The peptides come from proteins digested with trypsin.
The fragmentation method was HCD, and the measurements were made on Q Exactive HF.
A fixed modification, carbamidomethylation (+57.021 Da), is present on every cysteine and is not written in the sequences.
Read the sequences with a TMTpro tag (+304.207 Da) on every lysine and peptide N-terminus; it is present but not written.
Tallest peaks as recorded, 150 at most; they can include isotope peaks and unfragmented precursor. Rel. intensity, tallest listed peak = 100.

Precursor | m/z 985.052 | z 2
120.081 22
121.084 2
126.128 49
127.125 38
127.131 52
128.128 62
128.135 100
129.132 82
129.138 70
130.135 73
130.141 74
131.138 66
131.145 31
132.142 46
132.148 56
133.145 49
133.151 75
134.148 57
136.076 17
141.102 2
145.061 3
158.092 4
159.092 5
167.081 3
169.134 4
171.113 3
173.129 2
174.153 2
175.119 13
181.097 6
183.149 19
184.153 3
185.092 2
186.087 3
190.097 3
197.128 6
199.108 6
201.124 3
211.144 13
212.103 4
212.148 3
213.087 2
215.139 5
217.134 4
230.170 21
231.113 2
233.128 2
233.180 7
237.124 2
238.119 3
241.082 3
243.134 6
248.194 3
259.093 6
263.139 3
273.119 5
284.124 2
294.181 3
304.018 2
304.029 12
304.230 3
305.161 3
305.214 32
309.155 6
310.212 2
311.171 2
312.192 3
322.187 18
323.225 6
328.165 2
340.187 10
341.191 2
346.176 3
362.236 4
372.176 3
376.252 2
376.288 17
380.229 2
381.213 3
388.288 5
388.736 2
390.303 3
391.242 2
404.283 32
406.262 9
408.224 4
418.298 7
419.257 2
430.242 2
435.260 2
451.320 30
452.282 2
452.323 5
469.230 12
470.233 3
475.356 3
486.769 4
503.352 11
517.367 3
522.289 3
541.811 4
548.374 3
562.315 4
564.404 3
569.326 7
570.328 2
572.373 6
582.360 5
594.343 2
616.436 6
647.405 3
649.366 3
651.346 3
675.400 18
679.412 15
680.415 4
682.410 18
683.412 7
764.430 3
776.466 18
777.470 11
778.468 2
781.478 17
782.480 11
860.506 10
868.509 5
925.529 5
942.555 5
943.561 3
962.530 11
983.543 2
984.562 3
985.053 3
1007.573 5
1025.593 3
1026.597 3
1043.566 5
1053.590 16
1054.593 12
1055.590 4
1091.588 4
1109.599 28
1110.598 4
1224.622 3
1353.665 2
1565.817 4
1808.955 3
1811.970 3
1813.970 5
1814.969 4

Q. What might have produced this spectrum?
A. VVLEDFPTISLEFR
Confidence in the match: almost certain
Other contenders: nothing close

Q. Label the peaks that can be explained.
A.
120.08 → imm(F)
121.08 → imm(F) isotope
126.13 → reporter ion
127.13 → reporter ion
127.13 → reporter ion
128.13 → reporter ion
128.14 → reporter ion
129.13 → reporter ion
129.14 → reporter ion
130.14 → reporter ion
130.14 → reporter ion
131.14 → reporter ion
131.15 → reporter ion
132.14 → reporter ion
132.15 → reporter ion
133.15 → reporter ion
133.15 → reporter ion
134.15 → reporter ion
158.09 → y1-NH3
175.12 → y1
294.18 → internal PTI-H2O
305.16 → y2-NH3
305.21 → cleaved tag
312.19 → internal PTI
322.19 → y2
328.17 → internal FPT-H2O
346.18 → internal FPT
376.29 → a1
404.28 → b1
475.36 → a2
503.35 → b2
616.44 → b3
651.35 → y5
764.43 → y6
860.51 → b5
962.53 → y8
985.05 → parent 2+
1007.57 → b6
1091.59 → y9-H2O
1109.60 → y9
1110.60 → y9 isotope
1224.62 → y10
1353.67 → y11
1565.82 → y13

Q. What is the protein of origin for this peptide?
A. Squalene synthase (Fdft1, Q02769), residues 120 to 133.

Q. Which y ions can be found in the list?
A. y1, y2, y5, y6, y8, y9, y10, y11 and y13.

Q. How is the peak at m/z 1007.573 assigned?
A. What appears at m/z 1007.573 is b6, namely the first 6 residues (VVLEDF), charge 1+.